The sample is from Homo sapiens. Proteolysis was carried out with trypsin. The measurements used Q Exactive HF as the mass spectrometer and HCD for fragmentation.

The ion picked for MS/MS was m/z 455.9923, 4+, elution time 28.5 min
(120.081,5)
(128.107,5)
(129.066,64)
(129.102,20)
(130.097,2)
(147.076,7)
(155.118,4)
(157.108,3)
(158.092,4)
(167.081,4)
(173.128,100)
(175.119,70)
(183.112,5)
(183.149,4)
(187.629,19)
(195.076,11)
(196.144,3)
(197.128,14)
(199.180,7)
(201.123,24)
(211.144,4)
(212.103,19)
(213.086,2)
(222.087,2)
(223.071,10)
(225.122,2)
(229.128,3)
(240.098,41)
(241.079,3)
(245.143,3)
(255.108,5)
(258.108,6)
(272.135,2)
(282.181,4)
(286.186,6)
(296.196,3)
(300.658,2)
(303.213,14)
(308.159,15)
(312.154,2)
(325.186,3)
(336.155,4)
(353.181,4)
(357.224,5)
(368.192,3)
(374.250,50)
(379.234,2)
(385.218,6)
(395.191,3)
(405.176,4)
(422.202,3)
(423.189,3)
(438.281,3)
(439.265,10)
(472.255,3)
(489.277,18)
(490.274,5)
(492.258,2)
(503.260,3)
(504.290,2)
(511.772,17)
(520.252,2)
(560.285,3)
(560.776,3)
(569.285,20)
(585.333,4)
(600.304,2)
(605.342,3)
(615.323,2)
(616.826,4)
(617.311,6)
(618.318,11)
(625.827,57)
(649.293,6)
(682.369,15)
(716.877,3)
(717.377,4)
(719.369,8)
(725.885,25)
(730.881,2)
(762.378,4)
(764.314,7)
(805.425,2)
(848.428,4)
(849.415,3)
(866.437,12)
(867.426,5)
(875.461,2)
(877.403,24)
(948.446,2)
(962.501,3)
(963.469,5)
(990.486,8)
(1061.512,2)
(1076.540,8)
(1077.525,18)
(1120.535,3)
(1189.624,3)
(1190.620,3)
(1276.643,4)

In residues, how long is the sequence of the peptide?
15 residues.

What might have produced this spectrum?
EQLSLLDRFTEDAKR [very strong]

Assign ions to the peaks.
120.08: F immonium
157.11: y1-H2O
158.09: y1-NH3
173.13: internal-LS-CO
175.12: y1
183.11: internal-LS-H2O
187.63: y3++
201.12: internal-LS
240.10: b2-H2O
241.08: b2-NH3
245.14: y4++
258.11: b2
272.14: internal-DR
286.19: y2-NH3
300.66: y5-H2O++
303.21: y2
353.18: b3-H2O
357.22: y3-NH3
374.25: y3
385.22: internal-LDR
472.26: y4-NH3
489.28: y4
503.26: y8-NH3++
511.77: y8++
520.25: internal-DRFT
560.29: y9-H2O++
560.78: y9-NH3++
569.29: y9++
600.30: y5-H2O
616.83: y10-H2O++
617.31: y10-NH3++
618.32: y5
625.83: y10++
682.37: y11++
716.88: y12-H2O++
717.38: y12-NH3++
719.37: y6
725.89: y12++
848.43: y7-H2O
849.42: y7-NH3
866.44: y7
1120.54: y9-NH3

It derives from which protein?
Alpha-1-antichymotrypsin (SERPINA3, P01011), residues 145 to 159.

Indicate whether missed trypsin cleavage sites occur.
2 left uncut: after R8 and K14.

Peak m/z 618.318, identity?
The peak at m/z 618.318 is assigned to y5, which represents the last 5 residues (EDAKR), charge 1+.